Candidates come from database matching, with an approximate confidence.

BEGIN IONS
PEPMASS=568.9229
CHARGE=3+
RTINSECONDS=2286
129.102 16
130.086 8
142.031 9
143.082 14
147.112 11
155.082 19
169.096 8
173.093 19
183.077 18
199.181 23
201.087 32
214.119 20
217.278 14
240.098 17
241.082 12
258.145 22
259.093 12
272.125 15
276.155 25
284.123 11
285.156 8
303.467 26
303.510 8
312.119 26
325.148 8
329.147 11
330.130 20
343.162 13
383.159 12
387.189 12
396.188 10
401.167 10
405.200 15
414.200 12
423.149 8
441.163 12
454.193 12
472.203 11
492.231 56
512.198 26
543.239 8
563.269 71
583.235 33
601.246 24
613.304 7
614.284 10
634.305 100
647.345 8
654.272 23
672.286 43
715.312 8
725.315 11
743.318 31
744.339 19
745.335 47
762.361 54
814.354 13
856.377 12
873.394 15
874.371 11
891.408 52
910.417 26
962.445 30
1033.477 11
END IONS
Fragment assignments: 147.112: y1 | 276.155: y2 | 405.200: y3 | 492.231: y4 | 563.269: y5 | 634.305: y6 | 762.361: y7 | 891.408: y8 | 962.445: y9 | 1033.477: y10 | 201.087: b2 | 330.130: b3 | 601.246: b6 | 672.286: b7 | 743.318: b8 | 814.354: b9 | 129.102: y1-H2O | 130.086: y1-NH3 | 258.145: y2-H2O | 387.189: y3-H2O | 745.335: y7-NH3 | 873.394: y8-H2O | 874.371: y8-NH3 | 183.077: b2-H2O | 312.119: b3-H2O | 441.163: b4-H2O | 512.198: b5-H2O | 583.235: b6-H2O | 654.272: b7-H2O | 725.315: b8-H2O | 173.093: a2 | 143.082: AA internal | 214.119: AAA internal | 241.082: EE-H2O internal | 259.093: EE internal | 272.125: EAA internal | 285.156: AAAA internal | 329.147: AEQ internal | 343.162: EAAA internal | 401.167: AEEA internal
Candidates, best first:
1. EAEEAAAAAEQAASEEK | almost certain
Calculated mass: 1703.7486 Da
Explained intensity: 76%
Backbone bonds with an ion: 13 of 16
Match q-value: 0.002
From protein: Hsc70Cb, isoform G (Hsp110, M9MSL3)
Residues: 497-513
Protein's organism: Drosophila melanogaster
Precursor neutral mass: 1703.747 Da
Residues the ladder does not order: E1-A2, E4-A6

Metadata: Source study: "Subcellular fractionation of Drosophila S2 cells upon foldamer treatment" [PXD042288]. Material from Drosophila melanogaster was analysed. Sample conditions: material: cultured cells; medium: Schneider's Drosophila medium; time: 48 h. The proteins underwent trypsin digestion. Which instrument and fragmentation? Q Exactive HF and HCD.